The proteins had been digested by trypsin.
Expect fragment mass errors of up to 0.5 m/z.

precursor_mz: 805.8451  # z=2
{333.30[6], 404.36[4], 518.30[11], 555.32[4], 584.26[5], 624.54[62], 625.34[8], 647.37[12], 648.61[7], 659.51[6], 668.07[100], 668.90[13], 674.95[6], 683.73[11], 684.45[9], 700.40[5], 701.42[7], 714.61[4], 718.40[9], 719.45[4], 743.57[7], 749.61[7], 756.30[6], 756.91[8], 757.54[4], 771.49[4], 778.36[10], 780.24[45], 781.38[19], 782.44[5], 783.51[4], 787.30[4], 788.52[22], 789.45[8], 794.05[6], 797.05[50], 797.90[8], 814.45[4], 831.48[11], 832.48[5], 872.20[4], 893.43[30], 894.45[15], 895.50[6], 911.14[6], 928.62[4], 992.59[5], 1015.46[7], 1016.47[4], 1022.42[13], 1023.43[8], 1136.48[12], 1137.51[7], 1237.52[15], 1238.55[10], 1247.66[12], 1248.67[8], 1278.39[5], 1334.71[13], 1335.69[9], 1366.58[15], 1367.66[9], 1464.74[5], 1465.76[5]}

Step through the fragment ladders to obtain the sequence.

For the precursor at m/z 805.8451 in charge state 2+, the neutral mass is 1609.676 Da.

y series, C-terminal end first, starting from the mass of water plus a proton (19.018):
y2 333.30: +314.28 = a gap that could be K/Q + W
y3 404.36: +71.06 = A
y4 518.30: +113.94 = N
y5 647.37: +129.07 = E
y6 778.36: +130.99 = M
y7 893.43: +115.07 = D
y8 1022.42: +128.99 = E
y9 1136.48: +114.06 = N
y10 1237.52: +101.04 = T
y11 1366.58: +129.06 = E
Gap from the last y ion to MH+: 244.10 = a gap that could be D + E, or F + P, or L/I + M, or M(+15.99) + P

b fragments, read from the N-terminus, starting with one proton (1.007):
b 718.40: +717.39 = an unassigned stretch
b 1278.39: +559.99 = an unassigned stretch
b 1464.74: +186.35 = W
From the final b ion to the whole peptide (MH+ minus water): 127.93 = K/Q

Combined: [244.10]ETNEDMENAW(K/Q). These steps give only the mass of each gap.

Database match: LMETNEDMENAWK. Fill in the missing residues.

244.10 = LM (calculated 244.125)
Its calculated mass is 1609.675 Da, and the precursor gives 1609.676.

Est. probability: 0.99
Peak labels: 333.30 is y2; 404.36 is y3; 518.30 is y4; 647.37 is y5; 683.73 is y11 2+; 700.40 is b6-H2O; 701.42 is b6-NH3; 718.40 is b6; 719.45 is b6 isotope; 778.36 is y6; 797.05 is precursor-H2O 2+; 893.43 is y7; 894.45 is y7 isotope; 1022.42 is y8; 1023.43 is y8 isotope; 1136.48 is y9; 1137.51 is y9 isotope; 1237.52 is y10; 1238.55 is y10 isotope; 1278.39 is b11; 1366.58 is y11; 1367.66 is y11 isotope; 1464.74 is b12; 1465.76 is b12 isotope